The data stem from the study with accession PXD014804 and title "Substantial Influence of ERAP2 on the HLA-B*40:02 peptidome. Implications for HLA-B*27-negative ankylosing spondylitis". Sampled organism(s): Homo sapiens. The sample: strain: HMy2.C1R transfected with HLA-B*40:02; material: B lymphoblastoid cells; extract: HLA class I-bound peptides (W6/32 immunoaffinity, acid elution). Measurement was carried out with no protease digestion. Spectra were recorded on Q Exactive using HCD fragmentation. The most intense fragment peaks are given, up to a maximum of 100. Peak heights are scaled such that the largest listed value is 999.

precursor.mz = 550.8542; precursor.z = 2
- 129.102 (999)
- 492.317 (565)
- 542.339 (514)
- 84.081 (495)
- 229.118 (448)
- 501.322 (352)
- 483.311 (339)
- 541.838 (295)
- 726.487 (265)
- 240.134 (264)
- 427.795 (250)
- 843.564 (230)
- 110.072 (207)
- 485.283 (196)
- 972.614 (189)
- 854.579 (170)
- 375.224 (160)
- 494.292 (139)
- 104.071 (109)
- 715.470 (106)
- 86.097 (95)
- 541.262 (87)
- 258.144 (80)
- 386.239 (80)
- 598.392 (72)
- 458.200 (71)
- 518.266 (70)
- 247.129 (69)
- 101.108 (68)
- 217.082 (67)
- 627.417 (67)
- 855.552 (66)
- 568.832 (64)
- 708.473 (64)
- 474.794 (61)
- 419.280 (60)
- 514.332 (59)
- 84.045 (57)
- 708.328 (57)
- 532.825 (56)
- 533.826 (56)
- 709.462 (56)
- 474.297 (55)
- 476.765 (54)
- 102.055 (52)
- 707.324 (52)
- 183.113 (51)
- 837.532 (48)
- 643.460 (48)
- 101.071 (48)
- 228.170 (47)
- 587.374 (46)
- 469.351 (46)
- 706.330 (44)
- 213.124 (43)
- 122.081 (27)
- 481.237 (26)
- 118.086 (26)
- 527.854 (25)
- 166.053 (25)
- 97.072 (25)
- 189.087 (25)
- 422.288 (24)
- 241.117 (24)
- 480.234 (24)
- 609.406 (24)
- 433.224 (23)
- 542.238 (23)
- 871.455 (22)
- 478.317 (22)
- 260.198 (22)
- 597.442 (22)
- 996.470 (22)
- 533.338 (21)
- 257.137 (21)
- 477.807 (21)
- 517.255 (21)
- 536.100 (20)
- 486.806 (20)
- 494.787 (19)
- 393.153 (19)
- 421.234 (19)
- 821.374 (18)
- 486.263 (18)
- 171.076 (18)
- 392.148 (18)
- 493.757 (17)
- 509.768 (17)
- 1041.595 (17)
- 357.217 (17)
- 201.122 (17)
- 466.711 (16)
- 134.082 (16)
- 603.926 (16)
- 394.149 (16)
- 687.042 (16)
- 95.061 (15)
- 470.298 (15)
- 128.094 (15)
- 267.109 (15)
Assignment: KEKKLVKEV
Posterior probability: 0.99
Other possibilities: -
Mods: none
Theoretical neutral mass: 1099.6965 Da
Bond coverage: 8 of 8
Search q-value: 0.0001
From protein: Electron transfer flavoprotein subunit beta (ETFB, P38117)
Location: 53-61
Organism: Homo sapiens
Order taken from the database: none
Assignments: y1 at 118.086 | y2 at 247.129 | y3 at 375.224 | y4 at 474.297 | y5 at 587.374 | y6 at 715.470 | y7 at 843.564 | y7(2+) at 422.288 | y8 at 972.614 | y8(2+) at 486.806 | b2 at 258.144 | b3 at 386.239 | b4 at 514.332 | b5 at 627.417 | b6 at 726.487 | b7 at 854.579 | b7(2+) at 427.795 | b8(2+) at 492.317 | y2-18 at 229.118 | y3-18 at 357.217 | y8-18(2+) at 477.807 | b2-18 at 240.134 | b2-17 at 241.117 | b5-18 at 609.406 | b6-18 at 708.473 | b6-17 at 709.462 | b7-17(2+) at 419.280 | b8-18(2+) at 483.311 | a1 at 101.108 | p-17(2+) at 542.339 | internal VK at 228.170 | internal KKLV at 469.351 | internal LVKE at 470.298 | imm. E-18 at 84.045 | imm. K-17 at 84.081 | imm. L/I at 86.097 | imm. E at 102.055